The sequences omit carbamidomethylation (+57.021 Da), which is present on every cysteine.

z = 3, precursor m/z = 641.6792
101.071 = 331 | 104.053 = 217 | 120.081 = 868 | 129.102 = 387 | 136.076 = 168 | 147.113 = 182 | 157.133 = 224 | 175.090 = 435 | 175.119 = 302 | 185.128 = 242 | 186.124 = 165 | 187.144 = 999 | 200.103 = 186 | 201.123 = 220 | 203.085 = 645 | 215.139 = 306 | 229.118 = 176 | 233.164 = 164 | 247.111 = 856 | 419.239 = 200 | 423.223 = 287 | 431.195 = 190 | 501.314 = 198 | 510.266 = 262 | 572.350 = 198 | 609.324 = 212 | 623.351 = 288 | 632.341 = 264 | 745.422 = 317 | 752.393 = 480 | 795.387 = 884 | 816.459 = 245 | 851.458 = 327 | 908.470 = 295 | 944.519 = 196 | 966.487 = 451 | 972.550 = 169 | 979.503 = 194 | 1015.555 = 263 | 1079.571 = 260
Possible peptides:
#1 KFDLQLAQALGESVFEK (prob. 99%)
Modifications: none | Share of listed intensity explained: 37% | Bond coverage: 9 of 16 | Protein match: Unconventional myosin-XVIIIb (MYO18B, Q8IUG5) | Protein positions: 1608-1624 | Protein's organism: Homo sapiens | Neutral mass: 1922.016 Da | Residues the ladder does not order: K1-Q5, G11-E12, S13-V14, F15-E16
Labelled peaks: {"Q immonium": 101.071, "F immonium": 120.081, "y1-H2O": 129.102, "y1": 147.113, "y3": 423.223, "y5": 609.324, "b5": 632.341, "b6": 745.422, "y7": 795.387, "b7": 816.459, "y8": 908.470, "b8": 944.519, "y9": 979.503, "b9": 1015.555}

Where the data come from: The sample was obtained from Homo sapiens. Experimental condition: method: strong cation exchange fractionation; extract: strong cation exchange peptide fraction; fraction: SCX fraction X. Protease for the digest: trypsin. Fragmentation mode: HCD.